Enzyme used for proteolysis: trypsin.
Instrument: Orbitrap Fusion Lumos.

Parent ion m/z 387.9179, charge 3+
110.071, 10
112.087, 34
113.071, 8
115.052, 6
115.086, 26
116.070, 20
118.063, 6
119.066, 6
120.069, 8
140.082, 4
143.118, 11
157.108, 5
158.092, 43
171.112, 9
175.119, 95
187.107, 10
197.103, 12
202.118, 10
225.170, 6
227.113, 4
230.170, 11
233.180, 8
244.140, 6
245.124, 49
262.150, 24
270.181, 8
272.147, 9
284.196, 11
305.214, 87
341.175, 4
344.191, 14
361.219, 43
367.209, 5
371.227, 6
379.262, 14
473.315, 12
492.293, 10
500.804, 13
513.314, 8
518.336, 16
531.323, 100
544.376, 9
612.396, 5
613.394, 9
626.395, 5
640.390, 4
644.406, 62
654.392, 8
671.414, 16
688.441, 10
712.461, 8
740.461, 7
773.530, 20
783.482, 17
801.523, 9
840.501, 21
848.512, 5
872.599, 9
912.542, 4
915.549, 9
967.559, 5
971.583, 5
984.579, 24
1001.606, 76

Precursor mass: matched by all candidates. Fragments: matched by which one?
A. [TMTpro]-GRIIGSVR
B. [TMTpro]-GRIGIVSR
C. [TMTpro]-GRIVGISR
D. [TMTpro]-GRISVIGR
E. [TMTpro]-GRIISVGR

B, that is, [TMTpro]-GRIGIVSR.

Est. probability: 99%
Interpreted peaks: 112.087 imm(R-NH3), 143.118 internal-IG-CO, 157.108 y1-H2O, 158.092 y1-NH3, 171.112 internal-IG, 175.119 y1, 187.107 internal-VS, 244.140 y2-H2O, 245.124 y2-NH3, 262.150 y2, 270.181 internal-GIV, 284.196 internal-IGI, 305.214 whole tag, 344.191 y3-NH3, 361.219 y3, 513.314 y5-H2O, 518.336 b2, 531.323 y5, 626.395 y6-H2O, 644.406 y6, 671.414 b4-NH3, 688.441 b4, 773.530 a5, 783.482 y7-NH3, 801.523 b5